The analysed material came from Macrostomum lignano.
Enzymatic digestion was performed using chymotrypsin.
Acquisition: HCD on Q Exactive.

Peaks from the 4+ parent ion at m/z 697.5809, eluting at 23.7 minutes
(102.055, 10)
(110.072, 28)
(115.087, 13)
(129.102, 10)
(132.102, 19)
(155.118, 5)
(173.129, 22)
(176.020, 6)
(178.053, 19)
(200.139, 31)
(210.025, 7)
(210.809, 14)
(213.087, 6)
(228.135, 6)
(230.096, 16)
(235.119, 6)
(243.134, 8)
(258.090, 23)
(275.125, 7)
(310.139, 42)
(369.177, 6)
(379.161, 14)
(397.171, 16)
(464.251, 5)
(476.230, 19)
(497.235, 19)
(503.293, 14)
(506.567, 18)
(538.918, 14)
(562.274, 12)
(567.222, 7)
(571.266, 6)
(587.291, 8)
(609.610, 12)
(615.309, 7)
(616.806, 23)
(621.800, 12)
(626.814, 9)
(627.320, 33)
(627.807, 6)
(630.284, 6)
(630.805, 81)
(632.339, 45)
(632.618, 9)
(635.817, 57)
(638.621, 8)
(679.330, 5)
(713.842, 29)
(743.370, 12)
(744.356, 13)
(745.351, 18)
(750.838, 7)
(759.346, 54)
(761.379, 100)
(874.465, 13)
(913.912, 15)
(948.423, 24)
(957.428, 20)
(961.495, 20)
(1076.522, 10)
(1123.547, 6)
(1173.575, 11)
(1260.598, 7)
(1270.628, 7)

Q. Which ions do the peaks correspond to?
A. 761.38 (y6), 630.81 (b10^2), 635.82 (y11^2), 759.35 (b12^2), 632.34 (y5), 310.14 (int(PPD)), 627.32 (b5), 200.14 (a2), 110.07 (immonium H), 948.42 (b16-H2O^2), 258.09 (int(PC[Carbamidomethyl])), 961.50 (y8), 957.43 (b16^2), 132.10 (y1), 506.57 (b12^3), 397.17 (int(PPDS)), 230.10 (int(PC[Carbamidomethyl]-CO)), 913.91 (b15^2), 503.29 (y4), 538.92 (b13^3), 874.47 (y7), 744.36 (y6-NH3), 609.61 (b15^3), 621.80 (b10-H2O^2), 743.37 (y6-H2O), 562.27 (b9^2), 1173.58 (y10), 102.06 (immonium E), 1076.52 (y9), 626.81 (y11-H2O^2), 243.13 (y2-NH3), 587.29 (y10^2), 638.62 (b16^3), 1270.63 (y11), 1260.60 (b10), 750.84 (b12-NH3^2), 275.13 (int(HH)), 615.31 (y5-NH3), 567.22 (int(PC[Carbamidomethyl]PPD)), 1123.55 (b9), 213.09 (int(PD)), 571.27 (b14^3), 235.12 (int(HP)), 228.14 (b2), 679.33 (b11^2)

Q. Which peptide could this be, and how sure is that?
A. NLQRDC[Carbamidomethyl]KAHHPC[Carbamidomethyl]PPDSIEERSQL, confident, 99%

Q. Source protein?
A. Ig-like domain-containing protein (A0A1I8I158), residues 267 to 289; number of other genes with the same peptide: 2.

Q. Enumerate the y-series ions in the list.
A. y1, y4, y5, y6, y7, y8, y9, y10 and y11.

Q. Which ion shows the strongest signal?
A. m/z 761.379 represents y6, namely the last 6 residues (EERSQL), charge 1+.